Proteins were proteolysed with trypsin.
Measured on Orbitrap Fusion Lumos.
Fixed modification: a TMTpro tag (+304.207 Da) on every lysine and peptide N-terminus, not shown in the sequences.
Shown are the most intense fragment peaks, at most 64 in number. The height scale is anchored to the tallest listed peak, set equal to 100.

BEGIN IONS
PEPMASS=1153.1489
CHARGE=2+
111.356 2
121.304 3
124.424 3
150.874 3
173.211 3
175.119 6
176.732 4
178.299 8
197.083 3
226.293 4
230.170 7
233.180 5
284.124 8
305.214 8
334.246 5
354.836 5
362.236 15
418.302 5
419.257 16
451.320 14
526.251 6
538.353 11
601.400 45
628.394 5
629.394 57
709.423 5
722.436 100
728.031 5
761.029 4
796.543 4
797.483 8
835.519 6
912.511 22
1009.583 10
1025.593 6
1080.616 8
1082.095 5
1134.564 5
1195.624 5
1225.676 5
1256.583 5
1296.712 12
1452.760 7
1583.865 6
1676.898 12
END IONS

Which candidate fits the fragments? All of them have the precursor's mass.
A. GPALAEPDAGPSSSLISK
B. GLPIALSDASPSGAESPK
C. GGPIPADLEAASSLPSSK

Candidate C.

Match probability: 99%
Peak identities: y1 (451.320); y2 (538.353); y4 (722.436); y5 (835.519); y7 (1009.583); y8 (1080.616); y14 (1676.898); b1 (362.236); b2 (419.257); b4 (629.394); b6 (797.483); b7 (912.511); b8 (1025.593); b10 (1225.676); b11 (1296.712); b14 (1583.865); b13-H2O (1452.760); a4 (601.400); int(PAD) (284.124); int(PADLE) (526.251); tag ion (305.214)